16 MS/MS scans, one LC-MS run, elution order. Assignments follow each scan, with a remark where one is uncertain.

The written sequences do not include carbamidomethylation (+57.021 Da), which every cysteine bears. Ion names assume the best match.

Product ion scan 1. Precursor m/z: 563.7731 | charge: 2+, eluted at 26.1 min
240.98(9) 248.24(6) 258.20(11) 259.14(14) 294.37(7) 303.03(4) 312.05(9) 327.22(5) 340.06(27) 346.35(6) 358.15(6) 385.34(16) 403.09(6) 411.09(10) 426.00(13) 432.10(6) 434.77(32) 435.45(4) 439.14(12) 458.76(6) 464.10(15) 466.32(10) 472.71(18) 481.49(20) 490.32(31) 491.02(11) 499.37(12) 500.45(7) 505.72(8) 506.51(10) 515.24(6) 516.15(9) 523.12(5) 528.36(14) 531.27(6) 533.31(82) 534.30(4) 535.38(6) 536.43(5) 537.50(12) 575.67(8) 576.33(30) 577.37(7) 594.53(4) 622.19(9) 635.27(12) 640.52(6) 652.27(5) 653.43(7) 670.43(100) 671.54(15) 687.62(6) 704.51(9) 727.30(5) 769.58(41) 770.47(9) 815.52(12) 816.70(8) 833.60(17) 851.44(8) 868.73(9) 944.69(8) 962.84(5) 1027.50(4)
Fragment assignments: 240.98 b2-H2O+; 258.20 y2-H2O+ or y4-H2O++; 259.14 b2+; 340.06 b3-H2O+; 358.15 b3+; 385.34 y6++; 434.77 y7++; 439.14 b4-H2O+; 490.32 b8++ or y8-H2O++; 499.37 y8++; 515.24 y4-H2O+; 533.31 y4+; 534.30 y4+ M+1; 576.33 b5-H2O+; 577.37 b5-H2O+ M+1; 594.53 b5+; 652.27 y5-H2O+; 653.43 y5-NH3+; 670.43 y5+; 671.54 y5+ M+1; 704.51 b6-H2O+; 769.58 y6+; 770.47 y6+ M+1; 833.60 b7-H2O+; 868.73 y7+
Call: EEVVHKEQE
P(correct): 99%
Molecular formula: C47H75N13O19

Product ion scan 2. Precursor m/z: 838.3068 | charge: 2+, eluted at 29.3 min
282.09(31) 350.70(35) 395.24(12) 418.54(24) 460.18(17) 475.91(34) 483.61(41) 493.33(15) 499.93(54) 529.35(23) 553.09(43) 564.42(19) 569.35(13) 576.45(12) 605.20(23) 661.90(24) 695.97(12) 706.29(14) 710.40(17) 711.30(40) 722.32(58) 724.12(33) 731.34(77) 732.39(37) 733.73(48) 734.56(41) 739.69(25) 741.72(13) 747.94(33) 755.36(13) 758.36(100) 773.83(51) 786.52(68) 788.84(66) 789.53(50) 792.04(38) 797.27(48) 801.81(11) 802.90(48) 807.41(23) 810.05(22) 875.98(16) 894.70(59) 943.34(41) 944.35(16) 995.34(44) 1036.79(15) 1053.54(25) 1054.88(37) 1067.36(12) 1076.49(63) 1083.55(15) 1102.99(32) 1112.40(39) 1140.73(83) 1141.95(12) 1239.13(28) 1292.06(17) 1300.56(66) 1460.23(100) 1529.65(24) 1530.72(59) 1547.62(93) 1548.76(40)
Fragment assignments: 605.20 b5-H2O+; 755.36 a6+; 943.34 b7+; 944.35 b7+ M+1; 1053.54 y8+; 1083.55 a9+; 1140.73 y9+; 1300.56 y10+; 1529.65 b12+; 1547.62 y12+; 1548.76 y12+ M+1
Call: KSCCSCCPAECEK
P(correct): 99%
Molecular formula: C61H102N20O25S5
Protein match: Metallothionein-3 (MT3, P37359)

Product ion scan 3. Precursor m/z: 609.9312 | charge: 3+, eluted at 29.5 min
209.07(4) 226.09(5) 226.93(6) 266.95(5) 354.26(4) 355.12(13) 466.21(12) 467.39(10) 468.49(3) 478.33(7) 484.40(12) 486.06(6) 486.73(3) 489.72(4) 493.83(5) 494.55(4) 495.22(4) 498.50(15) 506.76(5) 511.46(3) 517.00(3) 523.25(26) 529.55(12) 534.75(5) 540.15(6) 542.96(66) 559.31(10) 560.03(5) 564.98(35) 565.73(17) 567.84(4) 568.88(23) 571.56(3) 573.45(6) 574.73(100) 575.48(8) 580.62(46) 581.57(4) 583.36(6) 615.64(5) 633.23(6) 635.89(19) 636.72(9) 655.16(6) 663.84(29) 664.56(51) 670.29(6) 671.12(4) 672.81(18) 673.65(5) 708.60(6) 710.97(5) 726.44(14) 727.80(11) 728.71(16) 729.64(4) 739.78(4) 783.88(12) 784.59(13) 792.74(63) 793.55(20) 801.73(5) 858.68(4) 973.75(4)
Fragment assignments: 209.07 y2-H2O+; 226.09 b2-H2O+; 355.12 b3-H2O+; 466.21 y4-H2O+; 478.33 y8++; 484.40 y4+; 542.96 y9++; 580.62 b15+++; 635.89 y11++; 663.84 b12-H2O++; 670.29 y6+; 672.81 b12++; 726.44 b7-H2O+; 728.71 y13++; 783.88 y14-H2O++; 792.74 y14++
Call: QDEGKGEEREADQEHA
P(correct): 99%
Molecular formula: C71H110N24O33
Protein match: Neuromodulin (GAP43, P06836)

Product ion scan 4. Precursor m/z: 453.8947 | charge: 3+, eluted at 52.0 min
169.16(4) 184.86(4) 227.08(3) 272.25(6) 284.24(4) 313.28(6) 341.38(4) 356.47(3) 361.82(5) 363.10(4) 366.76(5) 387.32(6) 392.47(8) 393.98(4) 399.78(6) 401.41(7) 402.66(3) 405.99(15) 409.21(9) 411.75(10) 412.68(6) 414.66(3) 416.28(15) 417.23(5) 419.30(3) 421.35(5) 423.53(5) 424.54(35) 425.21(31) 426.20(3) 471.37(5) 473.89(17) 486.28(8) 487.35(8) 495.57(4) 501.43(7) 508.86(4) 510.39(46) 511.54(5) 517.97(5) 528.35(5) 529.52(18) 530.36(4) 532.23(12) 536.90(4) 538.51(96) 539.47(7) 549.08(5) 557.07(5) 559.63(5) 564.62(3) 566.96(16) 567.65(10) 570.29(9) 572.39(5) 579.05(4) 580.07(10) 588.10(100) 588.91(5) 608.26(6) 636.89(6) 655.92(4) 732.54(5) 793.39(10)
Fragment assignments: 405.99 y11+++; 409.21 y3+; 411.75 b9++; 425.21 y12+++; 510.39 y9++; 538.51 y4+; 539.47 y4+ M+1; 793.39 y7+
Call: SGPVPEPGTEPHR
P(correct): 99%
Molecular formula: C58H90N18O20
Protein match: Bassoon presynaptic cytomatrix protein (BSN, E1BMN9)

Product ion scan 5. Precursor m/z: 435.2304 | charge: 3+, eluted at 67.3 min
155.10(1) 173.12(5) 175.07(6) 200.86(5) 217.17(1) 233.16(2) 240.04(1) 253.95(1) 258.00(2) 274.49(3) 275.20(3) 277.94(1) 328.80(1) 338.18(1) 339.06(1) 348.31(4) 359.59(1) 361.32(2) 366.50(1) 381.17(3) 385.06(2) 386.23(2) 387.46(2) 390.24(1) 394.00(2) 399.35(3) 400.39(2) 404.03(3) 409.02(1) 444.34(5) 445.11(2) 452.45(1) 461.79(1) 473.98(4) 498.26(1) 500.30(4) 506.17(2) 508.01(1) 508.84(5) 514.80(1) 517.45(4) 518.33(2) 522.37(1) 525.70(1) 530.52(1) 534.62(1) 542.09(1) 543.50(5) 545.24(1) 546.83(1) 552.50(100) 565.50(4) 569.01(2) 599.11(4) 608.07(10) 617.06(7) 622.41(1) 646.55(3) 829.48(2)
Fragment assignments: 173.12 a2+; 275.20 y2+; 386.23 y3-H2O+; 444.34 y7++; 508.84 y8++; 517.45 y4+; 552.50 y9++; 608.07 y10-H2O++; 617.06 y10++; 646.55 y5+
Call: AESELKELEQK
P(correct): 99%
Molecular formula: C55H94N14O22
Protein match: Myosin-11 (MYH11, A0A3Q1LWN6)

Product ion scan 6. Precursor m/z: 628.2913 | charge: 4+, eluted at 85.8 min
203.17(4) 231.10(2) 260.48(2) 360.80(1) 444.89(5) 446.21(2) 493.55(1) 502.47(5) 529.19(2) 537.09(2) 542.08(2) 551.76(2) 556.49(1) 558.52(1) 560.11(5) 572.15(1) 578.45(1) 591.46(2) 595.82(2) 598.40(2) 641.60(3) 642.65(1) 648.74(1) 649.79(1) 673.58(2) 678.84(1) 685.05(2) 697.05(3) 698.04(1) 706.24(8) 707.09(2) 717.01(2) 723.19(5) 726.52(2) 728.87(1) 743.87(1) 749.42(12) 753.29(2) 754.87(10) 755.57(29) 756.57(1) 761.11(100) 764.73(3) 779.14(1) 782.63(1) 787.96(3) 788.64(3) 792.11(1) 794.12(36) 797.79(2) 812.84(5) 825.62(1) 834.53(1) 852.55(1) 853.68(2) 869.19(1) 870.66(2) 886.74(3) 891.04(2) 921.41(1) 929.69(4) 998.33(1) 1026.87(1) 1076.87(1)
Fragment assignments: 203.17 a2+; 502.47 y9++; 641.60 y11++; 673.58 y6+; 706.24 y12++; 755.57 y13++; 761.11 y20+++; 794.12 y21+++; 929.69 y16++
Call: MVNNGHSFNVEYDDSQDKAVLK
P(correct): 90%
Molecular formula: C107H164N30O38S
Protein match: Carbonic anhydrase 2 (CA2, P00921)

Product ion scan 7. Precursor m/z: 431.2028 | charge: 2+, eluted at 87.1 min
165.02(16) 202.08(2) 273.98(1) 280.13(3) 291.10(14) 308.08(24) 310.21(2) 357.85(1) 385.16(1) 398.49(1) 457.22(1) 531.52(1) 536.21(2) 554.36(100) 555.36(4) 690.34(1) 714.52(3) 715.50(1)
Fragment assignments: 280.13 a3+; 291.10 b3-NH3+; 308.08 b3+; 554.36 y4+; 555.36 y4+ M+1
Call: HVAMEM[Oxidation]K
P(correct): 35%
Close rivals: HVAM[Oxidation]EMK, 25%; anything else, 40%

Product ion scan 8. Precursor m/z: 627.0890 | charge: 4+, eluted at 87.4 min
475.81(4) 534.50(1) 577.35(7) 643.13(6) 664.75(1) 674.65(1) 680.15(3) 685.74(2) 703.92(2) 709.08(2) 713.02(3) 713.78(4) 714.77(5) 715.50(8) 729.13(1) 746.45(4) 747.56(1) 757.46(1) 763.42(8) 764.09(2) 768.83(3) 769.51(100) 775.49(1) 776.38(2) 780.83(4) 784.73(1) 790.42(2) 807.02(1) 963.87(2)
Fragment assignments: 475.81 y13+++; 703.92 y13-H2O++; 713.02 y13++; 714.77 y19+++; 746.45 y7+; 747.56 y7+ M+1; 769.51 y20+++
Call: SLYSEPFKEPPKVEKPSLQSSK
P(correct): 90%
Molecular formula: C114H181N27O36
Protein match: Microtubule associated protein 6 (MAP6, E1B919)

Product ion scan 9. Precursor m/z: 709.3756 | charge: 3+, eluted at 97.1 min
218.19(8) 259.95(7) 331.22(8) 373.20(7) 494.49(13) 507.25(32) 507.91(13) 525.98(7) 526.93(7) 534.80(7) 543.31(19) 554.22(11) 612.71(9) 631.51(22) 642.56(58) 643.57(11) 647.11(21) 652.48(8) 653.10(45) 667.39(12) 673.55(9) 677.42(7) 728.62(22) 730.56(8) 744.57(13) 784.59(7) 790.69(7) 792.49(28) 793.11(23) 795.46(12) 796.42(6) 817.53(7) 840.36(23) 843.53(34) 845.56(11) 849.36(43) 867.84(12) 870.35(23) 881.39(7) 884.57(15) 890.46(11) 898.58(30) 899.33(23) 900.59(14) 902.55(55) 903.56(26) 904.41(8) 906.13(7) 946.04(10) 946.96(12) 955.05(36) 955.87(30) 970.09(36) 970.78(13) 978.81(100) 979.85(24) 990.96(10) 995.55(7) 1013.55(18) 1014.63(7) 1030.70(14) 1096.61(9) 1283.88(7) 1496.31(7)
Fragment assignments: 218.19 y2+; 331.22 b3+; 494.49 y4+; 543.31 b5+; 631.51 y5+; 642.56 y12++; 653.10 y18+++; 728.62 y14++ or b7+; 744.57 y6+; 792.49 y15++; 843.53 b8+; 845.56 y7+; 849.36 y16++; 884.57 y8-H2O+; 890.46 b17++; 898.58 y17++; 900.59 b9+; 902.55 y8+; 903.56 y8+ M+1; 946.04 b18-H2O++; 955.05 b18++; 978.81 y18++; 990.96 b19++; 1013.55 y9-NH3+; 1014.63 y9-NH3+ M+1; 1030.70 y9+; 1096.61 b11+; 1283.88 y12+
Call: AVCVLKGDGPVQGTIHFEAK
P(correct): 99%
Molecular formula: C94H152N26O28S

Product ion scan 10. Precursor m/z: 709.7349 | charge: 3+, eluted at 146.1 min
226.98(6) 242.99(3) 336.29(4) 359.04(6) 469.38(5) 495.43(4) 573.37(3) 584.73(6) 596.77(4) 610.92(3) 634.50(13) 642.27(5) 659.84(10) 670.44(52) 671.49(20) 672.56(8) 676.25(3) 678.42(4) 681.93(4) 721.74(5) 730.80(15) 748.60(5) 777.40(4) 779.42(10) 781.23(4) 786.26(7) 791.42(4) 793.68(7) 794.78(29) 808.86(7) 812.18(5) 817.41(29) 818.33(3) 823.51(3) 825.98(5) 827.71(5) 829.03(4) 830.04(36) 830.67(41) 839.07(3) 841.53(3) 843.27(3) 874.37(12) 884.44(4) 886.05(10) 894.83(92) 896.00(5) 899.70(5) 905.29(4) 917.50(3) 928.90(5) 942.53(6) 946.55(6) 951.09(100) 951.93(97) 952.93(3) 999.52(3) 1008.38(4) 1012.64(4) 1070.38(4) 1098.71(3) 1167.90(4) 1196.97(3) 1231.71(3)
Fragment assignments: 226.98 b2+; 469.38 b4+; 634.50 y18+++; 659.84 y12++; 730.80 y14++; 777.40 b15++; 786.26 y7+; 794.78 y15++; 830.04 y16++; 894.83 y17++; 951.09 y18++; 1012.64 y9+
Call: LLLEAQAATGFLLDPVKGDR
P(correct): 99%
Molecular formula: C96H159N25O29
Protein match: Plectin (PLEC, A0A3Q1MRS3)

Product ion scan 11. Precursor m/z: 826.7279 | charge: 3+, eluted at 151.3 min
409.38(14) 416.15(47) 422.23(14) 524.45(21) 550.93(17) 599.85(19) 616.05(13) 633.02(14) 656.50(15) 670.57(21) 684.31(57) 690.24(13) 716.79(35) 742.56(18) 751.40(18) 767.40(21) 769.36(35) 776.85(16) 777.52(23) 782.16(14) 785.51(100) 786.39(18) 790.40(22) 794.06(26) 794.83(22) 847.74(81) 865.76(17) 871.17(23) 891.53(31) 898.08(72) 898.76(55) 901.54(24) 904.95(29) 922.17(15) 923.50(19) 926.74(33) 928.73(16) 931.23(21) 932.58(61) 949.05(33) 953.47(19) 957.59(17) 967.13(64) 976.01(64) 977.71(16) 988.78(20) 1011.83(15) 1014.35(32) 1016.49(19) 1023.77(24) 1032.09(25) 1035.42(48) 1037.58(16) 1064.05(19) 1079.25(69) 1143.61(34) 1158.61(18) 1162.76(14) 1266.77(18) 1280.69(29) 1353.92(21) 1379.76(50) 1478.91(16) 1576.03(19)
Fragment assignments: 409.38 y3+; 416.15 b3+; 524.45 y4+; 599.85 y10++; 684.31 y5+; 690.24 b12++; 767.40 y6-H2O+; 769.36 y20+++; 782.16 b14-H2O++; 785.51 y6+; 786.39 y6+ M+1; 847.74 b15++; 898.08 b16++; 1032.09 y18++; 1035.42 b18++; 1079.25 b19++; 1143.61 b20-H2O++; 1280.69 b11+; 1379.76 b12+
Call: [Acetyl]-MELLSTPHSIEVSNITCDSFR
P(correct): 99%
Molecular formula: C105H168N28O37S2
Protein match: Phytanoyl-CoA hydroxylase-interacting protein (PHYHIP, Q0VD34)

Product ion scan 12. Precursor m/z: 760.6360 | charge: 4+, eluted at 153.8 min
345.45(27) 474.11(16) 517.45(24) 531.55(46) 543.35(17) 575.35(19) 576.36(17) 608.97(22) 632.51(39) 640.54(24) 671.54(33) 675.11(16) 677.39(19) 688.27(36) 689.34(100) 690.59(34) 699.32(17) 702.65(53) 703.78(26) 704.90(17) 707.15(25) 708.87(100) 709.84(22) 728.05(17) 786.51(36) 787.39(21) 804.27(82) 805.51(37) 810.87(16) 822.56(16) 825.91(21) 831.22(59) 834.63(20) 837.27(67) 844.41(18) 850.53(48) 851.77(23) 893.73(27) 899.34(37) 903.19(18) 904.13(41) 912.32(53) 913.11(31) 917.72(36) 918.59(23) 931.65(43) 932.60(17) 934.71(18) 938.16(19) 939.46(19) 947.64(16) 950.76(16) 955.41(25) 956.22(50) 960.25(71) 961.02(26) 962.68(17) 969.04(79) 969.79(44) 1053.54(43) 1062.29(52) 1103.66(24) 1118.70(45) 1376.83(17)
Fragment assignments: 345.45 y3+; 531.55 y5+; 575.35 b5-H2O+; 608.97 y11++; 632.51 y6+; 689.34 y7+; 804.27 y8+; 831.22 b15++; 917.72 y9+; 918.59 y9+ M+1; 931.65 b8+; 932.60 b8+ M+1; 960.25 b17-H2O++ or y17-H2O++; 969.04 y17++ or b17++; 1062.29 b18++; 1103.66 y10+ or b10+; 1118.70 b19++; 1376.83 b25++
Call: QVYMALPQGDKVQAMYIWIDGTGEGLR
P(correct): 99%
Molecular formula: C136H211N35O40S2
Protein match: Glutamine synthetase (GLUL, P15103)

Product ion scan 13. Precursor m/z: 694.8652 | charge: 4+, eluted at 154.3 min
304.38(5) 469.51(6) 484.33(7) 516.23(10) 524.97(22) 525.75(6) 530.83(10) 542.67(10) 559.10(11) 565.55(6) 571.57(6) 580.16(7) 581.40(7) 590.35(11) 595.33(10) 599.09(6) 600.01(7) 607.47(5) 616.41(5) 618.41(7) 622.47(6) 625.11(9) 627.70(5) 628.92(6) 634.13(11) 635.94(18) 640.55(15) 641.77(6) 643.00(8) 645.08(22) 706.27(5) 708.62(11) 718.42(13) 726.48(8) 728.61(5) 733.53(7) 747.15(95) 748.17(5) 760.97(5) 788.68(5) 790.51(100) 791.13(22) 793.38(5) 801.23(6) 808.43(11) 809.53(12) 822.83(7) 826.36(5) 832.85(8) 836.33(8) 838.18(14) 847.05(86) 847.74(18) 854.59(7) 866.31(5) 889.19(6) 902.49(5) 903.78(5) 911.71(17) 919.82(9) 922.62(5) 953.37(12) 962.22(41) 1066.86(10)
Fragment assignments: 530.83 y10++; 542.67 b9++; 595.33 b5-H2O+; 618.41 y6+; 643.00 b11++; 645.08 y12++; 718.42 y13++; 726.48 b6+; 733.53 y7+; 747.15 y14++; 790.51 y15++; 847.05 y16++; 854.59 b7+; 911.71 y17++; 962.22 y18++
Call: ELKELLQTELSGFLDAQKDADAVDK
P(correct): 99%
Molecular formula: C121H198N30O44
Protein match: Protein S100-A1 (S100A1, P02639)

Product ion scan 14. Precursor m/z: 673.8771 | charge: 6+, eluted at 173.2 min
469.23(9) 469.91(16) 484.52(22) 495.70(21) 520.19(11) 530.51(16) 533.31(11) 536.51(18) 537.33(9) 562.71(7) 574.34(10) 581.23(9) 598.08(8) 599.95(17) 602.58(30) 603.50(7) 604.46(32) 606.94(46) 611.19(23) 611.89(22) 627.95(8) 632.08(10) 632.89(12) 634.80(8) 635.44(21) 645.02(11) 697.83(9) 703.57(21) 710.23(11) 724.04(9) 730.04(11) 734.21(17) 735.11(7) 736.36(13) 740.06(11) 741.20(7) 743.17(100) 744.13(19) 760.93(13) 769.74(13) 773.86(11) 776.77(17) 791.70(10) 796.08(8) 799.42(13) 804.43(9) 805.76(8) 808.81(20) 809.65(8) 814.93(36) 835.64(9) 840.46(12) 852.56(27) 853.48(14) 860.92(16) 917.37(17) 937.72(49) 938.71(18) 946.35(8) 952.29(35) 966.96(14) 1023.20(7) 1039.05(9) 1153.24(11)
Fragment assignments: 533.31 y5+; 581.23 b5+; 743.17 y14++; 814.93 b22+++; 840.46 y8+; 937.72 y9+; 938.71 y9+ M+1; 952.29 b26+++
Call: LRVDPVNFKLLSHSLLVTLASHLPSDFTPAVHASLDK
P(correct): 90%
Molecular formula: C185H297N49O52

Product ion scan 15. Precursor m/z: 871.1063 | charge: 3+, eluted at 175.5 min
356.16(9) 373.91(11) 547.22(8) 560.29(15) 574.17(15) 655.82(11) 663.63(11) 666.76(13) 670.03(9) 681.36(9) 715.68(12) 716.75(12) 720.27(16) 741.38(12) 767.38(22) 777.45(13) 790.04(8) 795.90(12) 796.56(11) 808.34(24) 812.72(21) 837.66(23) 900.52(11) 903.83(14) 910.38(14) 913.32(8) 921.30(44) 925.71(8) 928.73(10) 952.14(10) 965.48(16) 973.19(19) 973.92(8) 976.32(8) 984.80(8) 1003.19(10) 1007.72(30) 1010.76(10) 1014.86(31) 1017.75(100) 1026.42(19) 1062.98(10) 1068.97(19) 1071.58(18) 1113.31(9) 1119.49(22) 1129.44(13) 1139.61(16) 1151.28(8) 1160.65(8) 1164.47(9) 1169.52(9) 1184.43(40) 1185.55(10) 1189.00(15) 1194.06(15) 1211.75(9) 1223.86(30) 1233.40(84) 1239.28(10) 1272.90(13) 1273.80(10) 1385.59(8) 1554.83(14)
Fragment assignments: 560.29 y4+; 681.36 b6+; 812.72 b7+; 900.52 y15++; 921.30 y7+; 952.14 b17-H2O++; 1017.75 b18-H2O++; 1119.49 b19++; 1139.61 b10-H2O+; 1169.52 y9+; 1194.06 y20++; 1233.40 b21++; 1272.90 b11+; 1273.80 b11+ M+1
Call: QPIQITMPFTDIGTFETMWQVK
P(correct): 90%
Molecular formula: C120H183N27O34S2
Protein match: CB1 cannabinoid receptor-interacting protein 1 (CNRIP1, Q17QM9)

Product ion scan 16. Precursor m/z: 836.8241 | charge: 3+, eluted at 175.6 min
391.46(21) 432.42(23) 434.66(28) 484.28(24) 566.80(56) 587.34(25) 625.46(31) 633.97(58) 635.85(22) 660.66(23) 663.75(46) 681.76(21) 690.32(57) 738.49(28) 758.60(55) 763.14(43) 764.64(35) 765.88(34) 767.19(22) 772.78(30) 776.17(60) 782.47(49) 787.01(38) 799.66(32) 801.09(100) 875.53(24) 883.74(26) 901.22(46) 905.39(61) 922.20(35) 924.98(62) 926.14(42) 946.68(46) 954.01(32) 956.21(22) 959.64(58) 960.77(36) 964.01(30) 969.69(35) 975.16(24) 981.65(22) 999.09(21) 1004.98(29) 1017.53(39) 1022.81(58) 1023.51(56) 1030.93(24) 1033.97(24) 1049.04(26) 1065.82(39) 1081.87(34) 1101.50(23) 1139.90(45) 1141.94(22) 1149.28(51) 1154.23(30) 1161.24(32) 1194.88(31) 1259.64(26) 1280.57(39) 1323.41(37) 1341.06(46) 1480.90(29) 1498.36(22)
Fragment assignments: 690.32 b14++; 738.49 b15++; 758.60 y7-H2O+; 801.09 y15++; 875.53 y8+; 946.68 y9+; 1065.82 b22++; 1341.06 y13+
Call: ALGTALGRPAFIPLPSAVVQAVFGR
P(correct): 90%
Molecular formula: C117H190N32O29
Protein match: Epimerase family protein SDR39U1 (SDR39U1, Q17QH8)

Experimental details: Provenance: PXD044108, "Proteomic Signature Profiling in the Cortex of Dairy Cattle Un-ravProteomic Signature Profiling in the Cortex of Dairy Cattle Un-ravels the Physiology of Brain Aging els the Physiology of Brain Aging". In terms of species, the sample is from Bos taurus. Experimental condition: material: brain cortex; health: healthy; treatment: aged (16-24 years). Cleavage enzyme: trypsin. Setup: LTQ Orbitrap, CID. Fragment tolerance: 0.5 m/z.